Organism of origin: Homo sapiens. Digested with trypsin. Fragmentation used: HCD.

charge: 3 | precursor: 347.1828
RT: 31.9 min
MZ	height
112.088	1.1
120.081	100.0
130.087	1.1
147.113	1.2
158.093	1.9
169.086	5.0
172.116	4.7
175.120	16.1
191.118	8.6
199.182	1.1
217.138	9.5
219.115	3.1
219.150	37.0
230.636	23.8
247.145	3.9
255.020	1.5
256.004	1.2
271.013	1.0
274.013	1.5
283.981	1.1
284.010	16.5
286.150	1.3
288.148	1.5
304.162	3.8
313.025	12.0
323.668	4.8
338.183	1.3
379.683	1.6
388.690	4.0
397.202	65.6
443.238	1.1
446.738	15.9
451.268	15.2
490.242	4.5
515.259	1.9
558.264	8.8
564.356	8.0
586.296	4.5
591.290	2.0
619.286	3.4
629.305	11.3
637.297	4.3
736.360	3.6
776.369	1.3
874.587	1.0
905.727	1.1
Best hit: FVFADRER [0.99]
Modified residues: none | Monoisotopic mass: 1038.5247 Da | Protein match: Tribbles homolog 3 (TRIB3, Q96RU7) | Order not shown by the fragments: none
Matched peaks: 112.088 (R-NH3 immonium) | 120.081 (F immonium) | 158.093 (y1-NH3) | 175.120 (y1) | 191.118 (int. FA-CO) | 219.115 (int. FA) | 219.150 (a2) | 230.636 (y3++) | 247.145 (b2) | 286.150 (y2-H2O) | 288.148 (y4++) | 304.162 (y2) | 323.668 (y5++) | 388.690 (y6-NH3++) | 397.202 (y6++) | 443.238 (y3-NH3) | 446.738 (y7++) | 490.242 (int. FADR) | 558.264 (y4-NH3) | 629.305 (y5-NH3) | 776.369 (y6-NH3)